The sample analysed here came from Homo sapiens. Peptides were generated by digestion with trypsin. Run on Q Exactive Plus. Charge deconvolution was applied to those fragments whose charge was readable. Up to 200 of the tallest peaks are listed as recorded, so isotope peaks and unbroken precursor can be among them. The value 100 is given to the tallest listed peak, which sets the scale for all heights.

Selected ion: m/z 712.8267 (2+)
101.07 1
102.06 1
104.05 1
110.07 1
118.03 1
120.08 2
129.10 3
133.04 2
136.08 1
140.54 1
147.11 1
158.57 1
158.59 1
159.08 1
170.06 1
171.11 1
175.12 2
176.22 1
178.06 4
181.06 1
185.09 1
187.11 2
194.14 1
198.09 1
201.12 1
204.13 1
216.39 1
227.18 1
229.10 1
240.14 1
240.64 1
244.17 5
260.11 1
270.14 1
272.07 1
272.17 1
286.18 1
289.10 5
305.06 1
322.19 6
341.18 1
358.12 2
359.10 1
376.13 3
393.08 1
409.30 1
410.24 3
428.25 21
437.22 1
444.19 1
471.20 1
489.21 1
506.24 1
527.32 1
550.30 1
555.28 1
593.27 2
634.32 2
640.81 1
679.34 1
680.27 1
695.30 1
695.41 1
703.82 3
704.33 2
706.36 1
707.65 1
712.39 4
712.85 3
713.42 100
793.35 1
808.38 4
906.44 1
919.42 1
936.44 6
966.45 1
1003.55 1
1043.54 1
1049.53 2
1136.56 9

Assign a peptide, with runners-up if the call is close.
C(cam)QSLQEELDFR (99%)

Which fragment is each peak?
101.07	Q immonium
102.06	E immonium
120.08	F immonium
133.04	a1
175.12	y1
201.12	internal SL
272.07	b2-NH3
289.10	b2
322.19	y2
358.12	b3-H2O
359.10	b3-NH3
376.13	b3
437.22	y3
471.20	b4-H2O
489.21	b4
550.30	y4
679.34	y5
703.82	precursor-H2O++
704.33	precursor-H2O++ iso1
808.38	y6
919.42	y7-NH3
936.44	y7
1049.53	y8
1136.56	y9